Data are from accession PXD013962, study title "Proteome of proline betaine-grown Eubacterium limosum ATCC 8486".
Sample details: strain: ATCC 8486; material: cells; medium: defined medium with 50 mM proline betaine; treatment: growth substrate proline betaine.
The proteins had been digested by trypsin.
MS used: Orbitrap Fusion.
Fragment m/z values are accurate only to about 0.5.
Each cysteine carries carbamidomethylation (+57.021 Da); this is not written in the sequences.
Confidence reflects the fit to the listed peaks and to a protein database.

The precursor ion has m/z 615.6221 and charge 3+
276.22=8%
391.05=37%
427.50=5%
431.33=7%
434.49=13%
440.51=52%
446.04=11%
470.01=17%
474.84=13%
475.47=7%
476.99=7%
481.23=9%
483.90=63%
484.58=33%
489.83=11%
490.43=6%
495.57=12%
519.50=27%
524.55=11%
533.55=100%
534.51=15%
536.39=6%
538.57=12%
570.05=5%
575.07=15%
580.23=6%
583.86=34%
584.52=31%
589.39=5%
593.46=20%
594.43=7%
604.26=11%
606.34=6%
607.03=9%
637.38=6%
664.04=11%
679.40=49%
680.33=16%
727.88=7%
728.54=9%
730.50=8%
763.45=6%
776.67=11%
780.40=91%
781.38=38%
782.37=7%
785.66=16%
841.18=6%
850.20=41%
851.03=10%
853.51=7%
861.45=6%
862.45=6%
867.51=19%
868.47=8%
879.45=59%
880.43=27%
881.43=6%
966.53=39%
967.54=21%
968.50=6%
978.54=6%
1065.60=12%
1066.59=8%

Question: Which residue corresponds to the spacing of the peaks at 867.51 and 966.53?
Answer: The spacing of 99.02 matches valine (V), whose residue mass is 99.07.

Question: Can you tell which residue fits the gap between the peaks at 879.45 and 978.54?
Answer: Delta = 99.09; match: valine (V) (residue mass 99.07).

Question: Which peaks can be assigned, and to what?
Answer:
276.22: y2 +EK
780.40: y6
879.45: y7 +V
440.51: y7^2+
978.54: y8 +V
489.83: y8^2+
481.23: b4
867.51: b8
434.49: b8^2+
966.53: b9 +V
483.90: b9^2+
1065.60: b10 +V
533.55: b10^2+
664.04: b12^2+ +TC
727.88: b13^2+ +Q
785.66: b14^2+ +D
850.20: b15^2+ +E
763.45: y6-NH3
861.45: y7-H2O
862.45: y7-NH3
474.84: b9-H2O^2+
524.55: b10-H2O^2+
391.05: y3 or y6^2+
575.07: b11-H2O^2+ or y10-H2O^2+
583.86: y10^2+ or b11^2+
679.40: b6 or y5
781.38: y6 iso1
868.47: b8 iso1
880.43: y7 iso1
967.54: b9 iso1
1066.59: b10 iso1

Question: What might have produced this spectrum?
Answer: ITHEPTGMVVTCQDEK
ID confidence: very high
Alternative assignments: none

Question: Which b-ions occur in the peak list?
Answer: b4, b8, b9, b10, b12, b13, b14 and b15.

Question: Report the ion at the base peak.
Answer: m/z 533.55: b10^2+, the first 10 residues (ITHEPTGMVV), charge 2+.

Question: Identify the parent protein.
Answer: Peptide chain release factor 1 (prfA, A0AAC9QTY3), residues 245 to 260.

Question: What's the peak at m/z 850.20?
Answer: m/z 850.20 is identified as b15^2+, representing the first 15 residues (ITHEPTGMVVTCQDE), charge 2+.